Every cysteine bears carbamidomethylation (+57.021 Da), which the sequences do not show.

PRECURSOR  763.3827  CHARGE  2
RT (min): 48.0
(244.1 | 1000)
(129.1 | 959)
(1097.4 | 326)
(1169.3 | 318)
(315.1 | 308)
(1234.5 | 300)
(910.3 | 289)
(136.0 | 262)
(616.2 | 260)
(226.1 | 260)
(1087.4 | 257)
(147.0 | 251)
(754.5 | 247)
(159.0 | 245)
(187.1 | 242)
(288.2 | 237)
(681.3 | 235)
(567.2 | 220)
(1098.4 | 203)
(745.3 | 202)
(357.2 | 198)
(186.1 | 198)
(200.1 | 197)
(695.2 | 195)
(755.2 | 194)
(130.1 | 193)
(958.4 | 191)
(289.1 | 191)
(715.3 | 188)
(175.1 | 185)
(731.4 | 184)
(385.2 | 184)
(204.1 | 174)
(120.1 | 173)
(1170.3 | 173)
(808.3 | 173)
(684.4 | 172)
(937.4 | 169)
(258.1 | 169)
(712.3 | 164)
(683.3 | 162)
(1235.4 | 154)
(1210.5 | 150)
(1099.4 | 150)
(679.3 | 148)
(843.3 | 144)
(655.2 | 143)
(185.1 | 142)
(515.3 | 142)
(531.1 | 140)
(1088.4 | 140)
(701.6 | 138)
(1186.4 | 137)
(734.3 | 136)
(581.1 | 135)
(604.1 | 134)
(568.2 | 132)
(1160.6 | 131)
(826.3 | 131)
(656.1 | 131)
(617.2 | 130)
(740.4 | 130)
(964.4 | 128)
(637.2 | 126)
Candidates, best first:
- KYFEDQVGSDLPK (almost certain, 99%)
Modifications: none
Chemical formula: C69H104N16O23
Error: +3.2 ppm
Bond coverage: 9 of 12
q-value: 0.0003
Order not shown by the fragments: K1-Y2, G8-D10
Assigned peaks:
- 147.0: y1
- 244.1: y2
- 357.2: y3
- 616.2: y6
- 715.3: y7
- 843.3: y8
- 958.4: y9
- 1087.4: y10
- 1234.5: y11
- 568.2: b4
- 683.3: b5
- 910.3: b7
- 1169.3: b10
- 129.1: y1-H2O
- 226.1: y2-H2O
- 655.2: a5
- 754.5: p-H2O²⁺
- 120.1: imm. F
- 136.0: imm. Y
- 617.2: y6 isotope
- 1088.4: y10 isotope
- 1170.3: b10 isotope
- 1235.4: y11 isotope

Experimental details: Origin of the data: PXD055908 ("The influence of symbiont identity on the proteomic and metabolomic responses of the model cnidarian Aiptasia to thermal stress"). Sample source (organism): Exaiptasia diaphana. The proteins underwent trypsin digestion. Fragmentation by HCD; spectra measured on Orbitrap Fusion Lumos. The fragment scans are low resolution (about ±0.5 m/z).